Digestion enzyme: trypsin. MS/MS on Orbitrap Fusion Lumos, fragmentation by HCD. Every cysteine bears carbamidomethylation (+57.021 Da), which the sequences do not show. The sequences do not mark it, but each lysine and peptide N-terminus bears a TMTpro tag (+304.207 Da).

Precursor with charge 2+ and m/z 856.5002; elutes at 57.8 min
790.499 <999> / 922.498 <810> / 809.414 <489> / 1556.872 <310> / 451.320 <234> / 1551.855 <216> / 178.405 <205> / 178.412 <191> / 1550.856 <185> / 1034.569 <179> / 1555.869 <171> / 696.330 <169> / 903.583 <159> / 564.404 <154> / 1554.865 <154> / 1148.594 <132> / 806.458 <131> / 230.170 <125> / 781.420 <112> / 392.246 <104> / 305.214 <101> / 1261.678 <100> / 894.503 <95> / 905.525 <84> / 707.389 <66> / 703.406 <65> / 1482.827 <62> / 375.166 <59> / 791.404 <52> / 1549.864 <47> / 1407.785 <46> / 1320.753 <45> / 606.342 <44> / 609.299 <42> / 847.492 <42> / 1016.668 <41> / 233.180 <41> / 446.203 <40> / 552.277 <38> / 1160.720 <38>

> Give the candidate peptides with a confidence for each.
SCGSLLPELK
ID confidence: 0.99

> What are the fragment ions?
y1+ at 451.320, y2+ at 564.404, y4+ at 790.499, y5+ at 903.583, y6+ at 1016.668, y8+ at 1160.720, y9+ at 1320.753, b1+ at 392.246, b2+ at 552.277, b3+ at 609.299, b4+ at 696.330, b5+ at 809.414, b6+ at 922.498, b8+ at 1148.594, b9+ at 1261.678, b5-H2O+ at 791.404, a5+ at 781.420, a6+ at 894.503, precursor-H2O++ at 847.492, cleaved tag at 305.214

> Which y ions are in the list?
y1, y2, y4, y5, y6, y8 and y9.

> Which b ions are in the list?
b1, b2, b3, b4, b5, b6, b8 and b9.